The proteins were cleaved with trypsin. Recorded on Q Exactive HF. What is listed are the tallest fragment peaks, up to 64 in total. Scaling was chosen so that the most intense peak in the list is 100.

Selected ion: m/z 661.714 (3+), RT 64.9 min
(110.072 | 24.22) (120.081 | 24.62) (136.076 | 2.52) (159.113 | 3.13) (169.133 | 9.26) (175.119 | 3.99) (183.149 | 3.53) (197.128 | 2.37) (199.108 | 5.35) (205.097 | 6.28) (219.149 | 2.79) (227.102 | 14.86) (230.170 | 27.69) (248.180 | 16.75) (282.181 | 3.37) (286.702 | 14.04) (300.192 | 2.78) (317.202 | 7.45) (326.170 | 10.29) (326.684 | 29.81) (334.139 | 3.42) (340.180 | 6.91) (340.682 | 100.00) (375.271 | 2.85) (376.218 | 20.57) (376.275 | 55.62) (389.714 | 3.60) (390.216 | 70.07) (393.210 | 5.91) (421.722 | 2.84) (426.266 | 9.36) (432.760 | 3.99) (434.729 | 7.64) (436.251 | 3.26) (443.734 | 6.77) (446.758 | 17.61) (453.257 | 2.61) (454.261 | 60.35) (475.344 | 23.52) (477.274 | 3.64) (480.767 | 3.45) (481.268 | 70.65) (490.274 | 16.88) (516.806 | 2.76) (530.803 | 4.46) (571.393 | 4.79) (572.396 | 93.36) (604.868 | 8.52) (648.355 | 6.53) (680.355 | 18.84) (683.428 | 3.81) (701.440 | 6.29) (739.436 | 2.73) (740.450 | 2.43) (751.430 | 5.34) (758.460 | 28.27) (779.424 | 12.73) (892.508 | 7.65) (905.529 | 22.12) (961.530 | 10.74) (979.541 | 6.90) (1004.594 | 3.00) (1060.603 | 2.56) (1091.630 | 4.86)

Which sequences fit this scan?
[TMT6plex]-SHPEVLSVFGEPVK[TMT6plex]
Probability correct: 99%

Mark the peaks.
110.072 [imm. H], 120.081 [imm. F], 169.133 [internal PV-CO], 197.128 [internal PV], 199.108 [internal PE-CO], 205.097 [internal FG], 227.102 [internal PE], 230.170 [intact tag], 282.181 [internal VLS-H2O], 286.702 [y3++], 300.192 [internal VLS], 317.202 [b1+], 326.170 [internal PEV], 334.139 [internal FGE], 340.682 [b4++], 376.275 [y1+], 390.216 [b5++], 426.266 [a2+], 436.251 [b2-H2O+], 446.758 [b6++], 454.261 [b2+], 475.344 [y2+], 481.268 [b7-H2O++], 490.274 [b7++], 530.803 [b8-H2O++], 572.396 [y3+], 680.355 [b4+], 683.428 [y4-H2O+], 701.440 [y4+], 740.450 [y5-H2O+], 751.430 [a5+], 758.460 [y5+], 779.424 [b5+], 892.508 [b6+], 905.529 [y6+], 961.530 [b7-H2O+], 979.541 [b7+], 1004.594 [y7+], 1060.603 [b8-H2O+], 1091.630 [y8+]

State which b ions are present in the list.
b1, b2, b4, b5, b6 and b7.